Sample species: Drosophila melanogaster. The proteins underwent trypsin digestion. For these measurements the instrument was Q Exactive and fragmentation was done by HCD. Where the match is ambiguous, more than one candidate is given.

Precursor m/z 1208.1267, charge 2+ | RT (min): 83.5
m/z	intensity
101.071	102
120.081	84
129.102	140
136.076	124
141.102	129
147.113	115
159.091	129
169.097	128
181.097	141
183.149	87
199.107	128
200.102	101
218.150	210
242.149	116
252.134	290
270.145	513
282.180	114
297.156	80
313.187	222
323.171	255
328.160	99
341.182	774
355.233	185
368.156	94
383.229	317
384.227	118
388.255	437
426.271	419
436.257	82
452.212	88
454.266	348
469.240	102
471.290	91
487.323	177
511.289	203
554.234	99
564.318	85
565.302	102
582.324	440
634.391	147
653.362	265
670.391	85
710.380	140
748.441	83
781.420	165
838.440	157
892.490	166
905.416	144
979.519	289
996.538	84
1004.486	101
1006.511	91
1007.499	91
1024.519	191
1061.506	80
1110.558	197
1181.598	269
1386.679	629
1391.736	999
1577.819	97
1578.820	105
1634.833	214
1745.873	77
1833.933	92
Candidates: {"APTAIQAQGWPIAMSGSNFVGIAK": 0.99}
Modified residues: none; Backbone bonds with an ion: 19 of 23; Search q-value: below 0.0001; Measured neutral mass: 2414.239 Da
Fragment annotation:
- 101.071: Imm-Q
- 120.081: Imm-F
- 129.102: y1-H2O
- 141.102: a2
- 147.113: y1
- 159.091: Imm-W
- 169.097: b2
- 181.097: internal-PT-H2O
- 199.107: internal-PT
- 200.102: internal-QA
- 218.150: y2
- 242.149: a3
- 252.134: b3-H2O
- 270.145: b3
- 282.180: internal-PIA
- 313.187: a4
- 323.171: b4-H2O
- 328.160: internal-QAQ
- 341.182: b4
- 383.229: internal-PTAI
- 388.255: y4
- 426.271: a5
- 436.257: b5-H2O
- 454.266: b5
- 487.323: y5
- 511.289: internal-PTAIQ
- 564.318: b6-H2O
- 565.302: b6-NH3
- 582.324: b6
- 634.391: y6
- 653.362: b7
- 748.441: y7
- 781.420: b8
- 838.440: b9
- 892.490: y9
- 979.519: y10
- 1006.511: b10-H2O
- 1007.499: b10-NH3
- 1024.519: b10
- 1110.558: y11
- 1181.598: y12
- 1391.736: y14
- 1577.819: y15
- 1578.820: y15 13C
- 1634.833: y16
- 1745.873: y17-NH3
- 1833.933: y18